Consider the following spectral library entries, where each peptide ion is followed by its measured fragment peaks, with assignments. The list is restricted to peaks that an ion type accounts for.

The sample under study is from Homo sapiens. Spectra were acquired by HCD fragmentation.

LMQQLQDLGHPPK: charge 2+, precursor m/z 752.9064
110.072;48[imm. H]  129.103;71[y_1-H2O]  130.087;46[y_1-NH3]  147.114;78[y_1]
195.115;30[internal PP]  201.125;40[internal DL-CO]  217.139;57[a_2]  226.157;83[y_2-H2O]
229.120;41[internal DL]  242.152;42[internal QL]  244.168;293[y_2]  257.127;60[internal QQ]
260.109;54[internal MQ]  323.210;93[y_3-H2O]  341.221;999[y_3]  373.192;33[b_3]
388.167;32[internal MQQ]  478.282;37[y_4]  501.251;34[b_4]  535.305;70[y_5]
648.390;143[y_6]  763.418;101[y_7]  873.463;35[y_8-H2O]  874.452;87[y_8-NH3]
891.475;77[y_8]  1004.561;148[y_9]  1115.593;56[y_10-NH3]  1132.622;43[y_10]
1243.663;33[y_11-NH3]
Probability correct: 99%